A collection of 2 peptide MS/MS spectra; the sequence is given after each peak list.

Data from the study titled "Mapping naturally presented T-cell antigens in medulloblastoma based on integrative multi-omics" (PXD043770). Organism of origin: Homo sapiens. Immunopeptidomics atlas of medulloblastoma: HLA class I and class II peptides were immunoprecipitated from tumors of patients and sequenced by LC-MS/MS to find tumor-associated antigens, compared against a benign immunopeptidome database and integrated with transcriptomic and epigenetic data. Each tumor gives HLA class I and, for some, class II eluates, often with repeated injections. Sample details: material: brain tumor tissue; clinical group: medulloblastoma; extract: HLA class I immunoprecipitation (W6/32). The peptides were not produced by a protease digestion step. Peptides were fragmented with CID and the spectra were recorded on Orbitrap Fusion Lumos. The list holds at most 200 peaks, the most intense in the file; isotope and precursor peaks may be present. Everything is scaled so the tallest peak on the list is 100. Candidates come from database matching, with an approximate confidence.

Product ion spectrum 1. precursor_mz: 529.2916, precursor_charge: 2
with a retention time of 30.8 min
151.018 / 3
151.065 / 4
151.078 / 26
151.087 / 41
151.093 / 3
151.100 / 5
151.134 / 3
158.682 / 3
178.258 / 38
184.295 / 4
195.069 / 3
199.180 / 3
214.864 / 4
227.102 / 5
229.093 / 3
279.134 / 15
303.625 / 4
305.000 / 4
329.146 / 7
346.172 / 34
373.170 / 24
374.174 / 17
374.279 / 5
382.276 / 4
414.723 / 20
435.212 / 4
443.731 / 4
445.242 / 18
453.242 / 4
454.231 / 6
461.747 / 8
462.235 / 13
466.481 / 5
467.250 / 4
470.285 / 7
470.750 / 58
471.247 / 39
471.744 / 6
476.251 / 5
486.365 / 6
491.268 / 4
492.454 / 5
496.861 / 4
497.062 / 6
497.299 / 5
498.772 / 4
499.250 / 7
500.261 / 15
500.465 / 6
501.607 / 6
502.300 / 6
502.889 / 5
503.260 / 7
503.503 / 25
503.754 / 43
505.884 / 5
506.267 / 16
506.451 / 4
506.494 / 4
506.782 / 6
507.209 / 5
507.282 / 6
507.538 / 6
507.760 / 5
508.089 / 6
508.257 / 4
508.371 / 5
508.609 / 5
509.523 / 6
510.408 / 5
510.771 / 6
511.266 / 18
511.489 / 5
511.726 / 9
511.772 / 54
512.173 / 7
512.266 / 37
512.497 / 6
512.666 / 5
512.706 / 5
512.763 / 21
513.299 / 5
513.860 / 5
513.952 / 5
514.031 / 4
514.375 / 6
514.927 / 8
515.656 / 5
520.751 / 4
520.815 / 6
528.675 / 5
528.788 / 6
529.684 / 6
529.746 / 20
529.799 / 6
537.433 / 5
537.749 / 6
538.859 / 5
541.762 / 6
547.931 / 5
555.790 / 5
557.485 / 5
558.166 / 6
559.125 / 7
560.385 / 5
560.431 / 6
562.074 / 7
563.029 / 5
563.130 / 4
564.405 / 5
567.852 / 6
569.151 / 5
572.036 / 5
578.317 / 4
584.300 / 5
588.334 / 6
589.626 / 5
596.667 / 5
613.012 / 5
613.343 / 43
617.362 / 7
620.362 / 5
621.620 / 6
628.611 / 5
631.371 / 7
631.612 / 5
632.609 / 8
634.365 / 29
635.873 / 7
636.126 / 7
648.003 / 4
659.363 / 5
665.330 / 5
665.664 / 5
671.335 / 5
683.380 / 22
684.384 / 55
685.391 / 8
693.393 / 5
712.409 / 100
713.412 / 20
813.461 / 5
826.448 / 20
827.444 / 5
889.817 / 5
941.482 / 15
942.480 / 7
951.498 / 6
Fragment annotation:
| m/z | ion |
|---|---|
| 346.172 | y3 +NNV |
| 445.242 | y4 +V |
| 659.363 | y6 +TL |
| 500.261 | b4 |
| 613.343 | b5 +L |
| 712.409 | b6 +V |
| 826.448 | b7 +N |
| 470.750 | b8++ +N |
| 329.146 | y3-NH3 |
| 461.747 | b8-H2O++ |
| 462.235 | b8-NH3++ |
| 713.412 | b6 13C |
| 827.444 | b7 13C |
Top hit: RQNTLVNNV
Reliability: 0.99
Elemental formula: C43H76N16O15

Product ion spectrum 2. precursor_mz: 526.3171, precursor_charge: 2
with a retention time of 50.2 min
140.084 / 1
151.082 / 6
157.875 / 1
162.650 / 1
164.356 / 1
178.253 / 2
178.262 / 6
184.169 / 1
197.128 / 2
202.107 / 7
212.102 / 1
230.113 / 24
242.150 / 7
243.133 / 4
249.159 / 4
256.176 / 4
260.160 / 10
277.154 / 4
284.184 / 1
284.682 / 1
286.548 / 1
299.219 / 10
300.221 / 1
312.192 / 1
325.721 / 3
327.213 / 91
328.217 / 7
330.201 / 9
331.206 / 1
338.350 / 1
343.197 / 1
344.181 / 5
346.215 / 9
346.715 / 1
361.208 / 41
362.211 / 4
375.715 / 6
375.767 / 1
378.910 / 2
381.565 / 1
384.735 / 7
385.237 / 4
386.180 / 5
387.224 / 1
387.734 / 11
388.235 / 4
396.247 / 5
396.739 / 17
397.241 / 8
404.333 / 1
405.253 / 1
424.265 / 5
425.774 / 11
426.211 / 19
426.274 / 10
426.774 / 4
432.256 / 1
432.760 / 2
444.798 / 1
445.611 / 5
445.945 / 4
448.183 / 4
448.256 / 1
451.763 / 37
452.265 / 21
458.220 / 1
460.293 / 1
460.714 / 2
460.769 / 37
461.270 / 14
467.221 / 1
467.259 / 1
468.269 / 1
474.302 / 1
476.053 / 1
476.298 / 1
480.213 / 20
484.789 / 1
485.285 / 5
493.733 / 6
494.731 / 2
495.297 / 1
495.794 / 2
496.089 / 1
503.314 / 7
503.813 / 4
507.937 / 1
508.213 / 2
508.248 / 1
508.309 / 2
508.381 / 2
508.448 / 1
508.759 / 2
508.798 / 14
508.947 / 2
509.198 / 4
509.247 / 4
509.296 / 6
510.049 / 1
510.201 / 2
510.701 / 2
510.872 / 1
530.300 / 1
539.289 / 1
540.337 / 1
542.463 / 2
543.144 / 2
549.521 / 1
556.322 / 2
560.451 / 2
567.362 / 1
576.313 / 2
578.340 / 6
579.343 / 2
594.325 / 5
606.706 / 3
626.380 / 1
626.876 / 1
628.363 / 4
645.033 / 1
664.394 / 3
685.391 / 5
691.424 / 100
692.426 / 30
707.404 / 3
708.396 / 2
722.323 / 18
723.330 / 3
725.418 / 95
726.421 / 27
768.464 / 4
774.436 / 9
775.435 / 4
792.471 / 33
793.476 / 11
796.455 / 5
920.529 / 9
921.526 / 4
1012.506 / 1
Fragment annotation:
| m/z | ion |
|---|---|
| 260.160 | y2 +QI |
| 361.208 | y3 +T |
| 628.363 | y6 +PGL |
| 725.418 | y7 +P |
| 796.455 | y8 +A |
| 256.176 | b2 +RV |
| 327.213 | b3 +A |
| 424.265 | b4 +P |
| 578.340 | b6 +PG |
| 691.424 | b7 +L |
| 346.215 | b7++ |
| 792.471 | b8 +T |
| 396.739 | b8++ |
| 920.529 | b9 +Q |
| 460.769 | b9++ |
| 242.150 | y2-H2O |
| 243.133 | y2-NH3 |
| 343.197 | y3-H2O |
| 344.181 | y3-NH3 |
| 707.404 | y7-H2O |
| 708.396 | y7-NH3 |
| 387.734 | b8-H2O++ |
| 451.763 | b9-H2O++ |
| 299.219 | a3 |
| 212.102 | int TQ-H2O |
| 230.113 | int TQ |
| 594.325 | int PPGLTQ |
| 300.221 | a3 13C |
| 328.217 | b3 13C |
| 346.715 | b7++ 13C |
| 362.211 | y3 13C |
| 388.235 | b8-H2O++ 13C |
| 397.241 | b8++ 13C |
| 452.265 | b9-H2O++ 13C |
| 461.270 | b9++ 13C |
| 579.343 | b6 13C |
| 692.426 | b7 13C |
| 726.421 | y7 13C |
| 793.476 | b8 13C |
| 921.526 | b9 13C |
Top hit: RVAPPGLTQI
Reliability: 0.99
Elemental formula: C47H82N14O13